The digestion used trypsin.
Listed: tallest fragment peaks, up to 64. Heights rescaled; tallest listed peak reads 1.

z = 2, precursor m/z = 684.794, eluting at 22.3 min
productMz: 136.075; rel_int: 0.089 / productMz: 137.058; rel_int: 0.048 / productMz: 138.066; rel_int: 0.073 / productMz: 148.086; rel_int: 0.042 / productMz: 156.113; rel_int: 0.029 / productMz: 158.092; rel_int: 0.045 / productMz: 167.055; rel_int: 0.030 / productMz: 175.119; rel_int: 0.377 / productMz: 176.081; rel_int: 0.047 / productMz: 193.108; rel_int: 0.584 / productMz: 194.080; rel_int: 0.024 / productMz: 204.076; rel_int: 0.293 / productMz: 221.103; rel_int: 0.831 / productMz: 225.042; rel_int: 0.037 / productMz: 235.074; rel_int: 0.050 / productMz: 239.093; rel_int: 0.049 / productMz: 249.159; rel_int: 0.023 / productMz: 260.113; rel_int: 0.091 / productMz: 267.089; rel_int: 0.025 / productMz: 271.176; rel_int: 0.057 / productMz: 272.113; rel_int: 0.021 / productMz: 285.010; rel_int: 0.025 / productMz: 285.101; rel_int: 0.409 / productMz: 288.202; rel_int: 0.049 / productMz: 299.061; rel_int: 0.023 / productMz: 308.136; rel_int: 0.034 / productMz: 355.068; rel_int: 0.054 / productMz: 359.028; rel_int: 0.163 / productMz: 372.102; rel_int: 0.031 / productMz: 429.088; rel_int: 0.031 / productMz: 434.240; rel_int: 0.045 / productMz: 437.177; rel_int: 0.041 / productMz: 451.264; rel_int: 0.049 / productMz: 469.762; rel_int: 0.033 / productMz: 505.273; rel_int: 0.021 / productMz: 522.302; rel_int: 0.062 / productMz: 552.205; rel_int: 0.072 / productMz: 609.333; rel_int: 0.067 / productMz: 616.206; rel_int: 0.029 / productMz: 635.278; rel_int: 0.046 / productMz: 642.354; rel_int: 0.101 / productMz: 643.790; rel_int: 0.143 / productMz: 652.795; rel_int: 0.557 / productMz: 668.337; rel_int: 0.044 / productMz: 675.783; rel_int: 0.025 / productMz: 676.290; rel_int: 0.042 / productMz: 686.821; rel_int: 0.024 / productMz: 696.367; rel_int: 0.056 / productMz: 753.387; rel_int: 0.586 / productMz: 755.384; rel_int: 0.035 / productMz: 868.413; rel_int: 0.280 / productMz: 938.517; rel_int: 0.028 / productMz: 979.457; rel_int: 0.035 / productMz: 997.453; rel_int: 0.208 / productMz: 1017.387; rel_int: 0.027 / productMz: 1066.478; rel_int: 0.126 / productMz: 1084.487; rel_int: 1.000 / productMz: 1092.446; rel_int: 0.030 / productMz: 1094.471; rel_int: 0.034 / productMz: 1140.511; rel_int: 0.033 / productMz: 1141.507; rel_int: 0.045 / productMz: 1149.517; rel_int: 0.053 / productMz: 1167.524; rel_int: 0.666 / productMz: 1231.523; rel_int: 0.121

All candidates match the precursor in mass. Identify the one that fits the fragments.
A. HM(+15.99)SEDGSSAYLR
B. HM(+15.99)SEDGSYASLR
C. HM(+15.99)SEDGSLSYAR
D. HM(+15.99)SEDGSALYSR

Candidate A, HM(+15.99)SEDGSSAYLR. The counts of b and y ions that match are 13 for A, 11 for B, 11 for C and 10 for D.

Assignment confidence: 99%
Ion assignments:
mz,ion
1084.487,y10
221.103,b2-CH4SO
1167.524,y11-CH4SO
753.387,y7
652.795,p-CH4SO(2+)
285.101,b2
175.119,y1
868.413,y8
997.453,y9
1066.478,y10-H2O
1231.523,y11
136.075,imm. Y
552.205,b5-CH4SO
609.333,y5
522.302,y4
271.176,y2-NH3
696.367,y6
235.074,internal M(+15.99)S
451.264,y3
288.202,y2
434.240,y3-NH3
158.092,y1-NH3
437.177,b4-CH4SO
308.136,b3-CH4SO
616.206,b5
1017.387,b10-CH4SO
675.783,p-H2O(2+)
267.089,b2-H2O
505.273,y4-NH3